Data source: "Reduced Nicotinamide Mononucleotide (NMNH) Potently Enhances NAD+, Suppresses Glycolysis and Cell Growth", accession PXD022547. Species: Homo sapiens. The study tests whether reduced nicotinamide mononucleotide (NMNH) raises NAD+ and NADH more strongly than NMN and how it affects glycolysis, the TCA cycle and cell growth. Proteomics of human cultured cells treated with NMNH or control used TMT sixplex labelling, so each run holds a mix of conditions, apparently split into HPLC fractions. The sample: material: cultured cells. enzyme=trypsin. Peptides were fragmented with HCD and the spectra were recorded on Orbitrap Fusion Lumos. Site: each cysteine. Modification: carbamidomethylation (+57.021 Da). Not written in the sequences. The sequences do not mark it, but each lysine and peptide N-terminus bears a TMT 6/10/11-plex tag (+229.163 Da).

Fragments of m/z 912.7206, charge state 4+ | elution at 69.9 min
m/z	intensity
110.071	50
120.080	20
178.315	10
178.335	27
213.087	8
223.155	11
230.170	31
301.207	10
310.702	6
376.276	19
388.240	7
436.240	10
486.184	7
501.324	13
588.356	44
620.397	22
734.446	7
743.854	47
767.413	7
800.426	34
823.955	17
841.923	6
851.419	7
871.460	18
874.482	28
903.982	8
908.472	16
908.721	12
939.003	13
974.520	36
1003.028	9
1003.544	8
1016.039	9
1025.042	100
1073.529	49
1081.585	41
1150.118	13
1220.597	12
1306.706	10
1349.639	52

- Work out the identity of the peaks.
  - y17++, 1025.042
- b11+, 1349.639
- H immonium, 110.071
- b9+, 1073.529
- b12++, 743.854
- b4+, 588.356
- y18++, 1081.585
- y16++, 974.520
- tag ion, 230.170
- y14++, 874.482
- y3+, 620.397
- F immonium, 120.080
- y1+, 376.276
- y13++, 823.955
- prec-NH3++++, 908.472
- b3+, 501.324
- y15++, 939.003
- y19++, 1150.118
- prec-NH3++++ isotope, 908.721
- b10+, 1220.597
- b1+, 301.207
- y10+, 1306.706
- y17-H2O++, 1016.039
- int. PD, 213.087
- b2+, 388.240
- int. PDASD, 486.184
- y4+, 734.446
- y3++, 310.702
- b14-H2O++, 841.923

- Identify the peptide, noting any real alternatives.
  ASLSPDASDFEHITAETPSRPLSSTSNPFK, 0.99